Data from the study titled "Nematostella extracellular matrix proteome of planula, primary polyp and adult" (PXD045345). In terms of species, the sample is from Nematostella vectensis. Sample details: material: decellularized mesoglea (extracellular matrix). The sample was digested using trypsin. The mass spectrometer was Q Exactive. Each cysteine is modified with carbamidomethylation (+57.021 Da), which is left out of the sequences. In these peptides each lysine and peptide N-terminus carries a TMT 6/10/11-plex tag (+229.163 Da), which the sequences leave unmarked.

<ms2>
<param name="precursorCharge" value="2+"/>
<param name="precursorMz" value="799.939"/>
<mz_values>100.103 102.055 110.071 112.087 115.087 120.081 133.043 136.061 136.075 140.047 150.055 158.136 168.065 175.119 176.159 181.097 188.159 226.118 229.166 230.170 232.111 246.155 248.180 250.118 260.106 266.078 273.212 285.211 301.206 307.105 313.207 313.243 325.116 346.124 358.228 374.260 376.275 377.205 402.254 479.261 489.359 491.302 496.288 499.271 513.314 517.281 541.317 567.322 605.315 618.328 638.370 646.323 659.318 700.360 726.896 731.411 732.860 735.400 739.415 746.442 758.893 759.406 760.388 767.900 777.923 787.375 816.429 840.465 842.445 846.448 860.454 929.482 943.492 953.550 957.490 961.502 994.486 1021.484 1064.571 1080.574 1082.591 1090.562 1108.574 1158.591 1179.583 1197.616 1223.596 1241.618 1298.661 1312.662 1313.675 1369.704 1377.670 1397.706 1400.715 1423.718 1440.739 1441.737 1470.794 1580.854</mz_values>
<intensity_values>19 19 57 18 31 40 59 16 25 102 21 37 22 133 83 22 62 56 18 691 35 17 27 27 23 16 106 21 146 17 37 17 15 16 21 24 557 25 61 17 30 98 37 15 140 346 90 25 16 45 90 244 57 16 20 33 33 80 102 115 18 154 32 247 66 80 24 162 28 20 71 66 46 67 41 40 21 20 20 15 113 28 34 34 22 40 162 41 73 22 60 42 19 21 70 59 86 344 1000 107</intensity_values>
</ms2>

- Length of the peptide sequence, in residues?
  Peptide length = 10 residues.

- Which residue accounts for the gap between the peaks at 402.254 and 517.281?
  The gap is 115.027, which matches aspartate (D), residue mass 115.027.

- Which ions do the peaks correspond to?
  102.06 [Imm-E], 120.08 [Imm-F], 230.17 [cleaved tag], 273.21 [a1], 301.21 [b1], 346.12 [int TDE], 374.26 [a2], 376.28 [y1], 402.25 [b2], 491.30 [y2], 499.27 [b3-H2O], 517.28 [b3], 618.33 [a4], 638.37 [y3], 646.32 [b4], 731.41 [a5], 739.42 [y4], 759.41 [b5], 840.47 [y5], 842.45 [b6-H2O], 860.45 [b6], 943.49 [b7-H2O], 953.55 [y6], 961.50 [b7], 1064.57 [y7-H2O], 1080.57 [a8], 1082.59 [y7], 1090.56 [b8-H2O], 1108.57 [b8], 1197.62 [y8], 1223.60 [b9], 1298.66 [y9]

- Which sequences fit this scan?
  * ATDEITTFDK (prob. 99%)

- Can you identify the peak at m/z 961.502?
  That's b7 at m/z 961.502, in other words the first 7 residues (ATDEITT), charge 1+.